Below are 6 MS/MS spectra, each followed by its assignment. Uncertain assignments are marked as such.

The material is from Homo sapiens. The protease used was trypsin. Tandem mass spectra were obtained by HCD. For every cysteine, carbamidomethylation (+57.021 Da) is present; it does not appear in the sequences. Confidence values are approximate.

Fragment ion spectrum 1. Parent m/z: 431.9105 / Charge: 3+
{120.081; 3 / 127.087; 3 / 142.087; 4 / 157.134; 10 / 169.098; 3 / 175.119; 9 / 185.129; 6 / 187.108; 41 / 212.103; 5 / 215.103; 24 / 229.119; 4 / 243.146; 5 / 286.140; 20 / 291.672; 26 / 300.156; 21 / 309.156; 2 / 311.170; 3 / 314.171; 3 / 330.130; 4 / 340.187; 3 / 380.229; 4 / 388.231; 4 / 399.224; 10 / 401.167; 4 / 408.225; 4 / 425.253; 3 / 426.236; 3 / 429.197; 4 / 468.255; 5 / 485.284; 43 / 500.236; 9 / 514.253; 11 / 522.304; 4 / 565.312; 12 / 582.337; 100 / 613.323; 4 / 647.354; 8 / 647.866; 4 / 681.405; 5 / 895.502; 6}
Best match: DVAIDVVPPNVR - 0.99
Formula: C57H96N16O18
Monoisotopic mass: 1292.7089 Da
Explained intensity: 86%
Species: Homo sapiens
Precursor neutral mass: 1292.710 Da
Assignments:
* 582.34 = y5
* 485.28 = y4
* 187.11 = a2
* 291.67 = y5++
* 215.10 = b2
* 300.16 = internal AID
* 286.14 = b3
* 565.31 = y5-NH3
* 514.25 = b5
* 399.22 = b4
* 157.13 = internal AI-CO
* 175.12 = y1
* 185.13 = internal AI
* 895.50 = y8
* 243.15 = y4++
* 468.26 = y4-NH3
* 681.41 = y6
* 212.10 = internal PN
* 388.23 = y3
* 613.32 = b6
* 229.12 = internal ID
* 408.23 = internal VPPN
* 311.17 = internal PNV
* 314.17 = internal DVV
* 426.24 = parent-NH3+++
* 309.16 = internal PPN

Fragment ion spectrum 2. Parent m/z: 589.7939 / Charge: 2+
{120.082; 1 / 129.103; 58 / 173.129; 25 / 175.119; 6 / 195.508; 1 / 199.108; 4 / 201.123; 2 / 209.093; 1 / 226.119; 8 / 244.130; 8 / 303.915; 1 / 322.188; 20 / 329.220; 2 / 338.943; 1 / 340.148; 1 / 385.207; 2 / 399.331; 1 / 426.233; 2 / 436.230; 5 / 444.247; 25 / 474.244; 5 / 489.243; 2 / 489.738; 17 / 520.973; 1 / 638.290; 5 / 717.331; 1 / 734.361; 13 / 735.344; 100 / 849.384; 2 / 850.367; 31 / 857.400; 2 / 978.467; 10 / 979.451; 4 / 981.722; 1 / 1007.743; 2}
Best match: SLKDPSN[Deamidated]NFR - 0.80; else SLKDPSNN[Deamidated]FR - 0.15
Species: Homo sapiens
Precursor neutral mass: 1177.573 Da
Assignments under the best match:
* 735.34 = y6
* 850.37 = y7
* 173.13 = a2
* 444.25 = b4
* 322.19 = y2
* 489.74 = y8++
* 978.47 = y8
* 244.13 = internal KD
* 175.12 = y1
* 436.23 = y3
* 638.29 = y5
* 201.12 = b2
* 857.40 = b8
* 329.22 = b3
* 426.23 = b4-H2O
* 717.33 = y6-H2O
* 120.08 = imm F

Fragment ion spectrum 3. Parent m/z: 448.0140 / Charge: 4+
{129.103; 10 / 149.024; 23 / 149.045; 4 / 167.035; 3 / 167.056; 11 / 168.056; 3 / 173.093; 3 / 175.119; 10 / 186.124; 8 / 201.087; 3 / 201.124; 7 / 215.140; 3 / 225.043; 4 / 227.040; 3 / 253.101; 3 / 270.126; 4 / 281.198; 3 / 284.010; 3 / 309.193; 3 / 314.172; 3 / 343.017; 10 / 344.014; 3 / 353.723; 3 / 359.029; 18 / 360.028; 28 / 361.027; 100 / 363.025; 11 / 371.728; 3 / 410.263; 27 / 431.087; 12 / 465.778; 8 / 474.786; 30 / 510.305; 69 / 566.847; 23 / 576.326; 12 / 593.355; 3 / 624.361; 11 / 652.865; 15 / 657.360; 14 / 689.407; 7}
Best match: GKLSVGDLAELLYRVR - 0.99
Formula: C80H137N23O23
Monoisotopic mass: 1788.0258 Da
Explained intensity: 50%
Species: Homo sapiens
Precursor neutral mass: 1788.027 Da
Assignments:
* 510.31 = y8++
* 474.79 = y7++
* 410.26 = y6++
* 566.85 = y9++
* 652.87 = y11++
* 657.36 = b7
* 576.33 = y4-NH3
* 624.36 = y10++
* 175.12 = y1
* 465.78 = y7-H2O++
* 186.12 = b2
* 689.41 = y5-NH3
* 201.12 = internal LS
* 173.09 = internal AE-CO
* 201.09 = internal AE
* 281.20 = b3-H2O
* 593.36 = y4
* 314.17 = internal LAE
* 353.72 = y5++

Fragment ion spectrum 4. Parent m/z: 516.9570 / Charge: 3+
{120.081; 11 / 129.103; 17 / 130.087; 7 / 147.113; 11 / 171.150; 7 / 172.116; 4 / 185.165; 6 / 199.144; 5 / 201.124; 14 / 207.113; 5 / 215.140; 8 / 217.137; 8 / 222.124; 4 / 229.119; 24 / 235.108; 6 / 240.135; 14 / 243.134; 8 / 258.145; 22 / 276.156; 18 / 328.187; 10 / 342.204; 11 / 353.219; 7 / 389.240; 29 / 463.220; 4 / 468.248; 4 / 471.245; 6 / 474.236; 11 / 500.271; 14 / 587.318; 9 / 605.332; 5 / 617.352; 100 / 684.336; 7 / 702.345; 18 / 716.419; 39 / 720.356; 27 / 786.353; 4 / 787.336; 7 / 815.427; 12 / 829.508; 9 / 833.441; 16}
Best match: EKSFLDLVVELEK - 0.99
Formula: C71H117N15O23
Monoisotopic mass: 1547.8447 Da
Explained intensity: 91%
Species: Homo sapiens
Precursor neutral mass: 1547.849 Da
Assignments:
* 617.35 = y5
* 716.42 = y6
* 389.24 = y3
* 720.36 = b6
* 229.12 = internal LD
* 258.15 = b2
* 702.35 = b6-H2O
* 276.16 = y2
* 129.10 = y1-H2O
* 833.44 = b7
* 240.14 = b2-H2O
* 500.27 = y4-H2O
* 201.12 = internal LD-CO
* 815.43 = b7-H2O
* 147.11 = y1
* 474.24 = b4-H2O
* 120.08 = imm F
* 342.20 = internal LDL
* 328.19 = internal DLV
* 829.51 = y7
* 587.32 = b5-H2O
* 215.14 = internal EL-CO
* 243.13 = internal EL
* 171.15 = internal VV-CO
* 130.09 = y1-NH3
* 235.11 = internal SF
* 471.25 = internal VELE
* 207.11 = internal SF-CO
* 199.14 = internal VV
* 605.33 = b5
* 463.22 = internal SFLD

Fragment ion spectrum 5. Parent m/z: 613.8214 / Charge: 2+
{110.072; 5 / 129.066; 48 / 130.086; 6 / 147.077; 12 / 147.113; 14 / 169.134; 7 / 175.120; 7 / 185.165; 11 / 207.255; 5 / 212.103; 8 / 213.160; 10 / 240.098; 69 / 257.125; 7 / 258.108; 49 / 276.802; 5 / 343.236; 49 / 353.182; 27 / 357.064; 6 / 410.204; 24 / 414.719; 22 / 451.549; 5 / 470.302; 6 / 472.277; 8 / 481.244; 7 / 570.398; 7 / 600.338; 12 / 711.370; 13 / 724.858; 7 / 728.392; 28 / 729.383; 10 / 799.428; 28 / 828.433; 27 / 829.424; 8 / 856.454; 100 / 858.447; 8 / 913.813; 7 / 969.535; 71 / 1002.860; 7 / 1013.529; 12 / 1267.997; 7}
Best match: EQLGAQQEPVK - 0.99
Formula: C52H87N15O19
Monoisotopic mass: 1225.6303 Da
Explained intensity: 73%
Species: Homo sapiens
Precursor neutral mass: 1225.628 Da
Assignments:
* 856.45 = y8
* 969.54 = y9
* 240.10 = b2-H2O
* 343.24 = y3
* 258.11 = b2
* 129.07 = internal GA
* 799.43 = y7
* 728.39 = y6
* 353.18 = b3-H2O
* 410.20 = b4-H2O
* 147.11 = y1
* 711.37 = y6-NH3
* 600.34 = y5
* 472.28 = y4
* 481.24 = b5-H2O
* 257.13 = internal QQ
* 130.09 = y1-NH3

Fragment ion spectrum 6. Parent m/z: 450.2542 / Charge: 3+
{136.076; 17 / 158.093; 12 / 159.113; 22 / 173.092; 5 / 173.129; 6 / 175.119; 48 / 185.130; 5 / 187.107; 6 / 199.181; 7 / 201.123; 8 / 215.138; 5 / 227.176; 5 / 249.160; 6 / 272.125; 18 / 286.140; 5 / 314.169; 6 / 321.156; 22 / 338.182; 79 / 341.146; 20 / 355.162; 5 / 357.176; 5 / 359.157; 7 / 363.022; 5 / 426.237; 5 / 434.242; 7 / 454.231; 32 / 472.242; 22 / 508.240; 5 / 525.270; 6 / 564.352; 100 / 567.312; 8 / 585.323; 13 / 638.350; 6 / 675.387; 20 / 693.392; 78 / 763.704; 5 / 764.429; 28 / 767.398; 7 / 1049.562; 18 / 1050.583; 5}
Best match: LSVGDLAELLYR - 0.99
Formula: C61H101N15O19
Monoisotopic mass: 1347.7398 Da
Explained intensity: 90%
Species: Homo sapiens
Precursor neutral mass: 1347.741 Da
Assignments:
* 564.35 = y4
* 338.18 = y2
* 693.39 = y5
* 175.12 = y1
* 454.23 = b5-H2O
* 764.43 = y6
* 321.16 = y2-NH3
* 159.11 = internal SV-CO
* 472.24 = b5
* 675.39 = y5-H2O
* 1049.56 = y9
* 272.13 = internal VGD
* 136.08 = imm Y
* 585.32 = b6
* 158.09 = y1-NH3
* 567.31 = b6-H2O
* 201.12 = b2
* 199.18 = internal LL-CO
* 767.40 = b8-H2O
* 434.24 = y3-NH3
* 359.16 = internal SVGD
* 314.17 = internal LAE
* 187.11 = internal SV
* 638.35 = b7-H2O
* 173.13 = a2
* 227.18 = internal LL
* 286.14 = internal GDL
* 357.18 = internal GDLA
* 185.13 = internal LA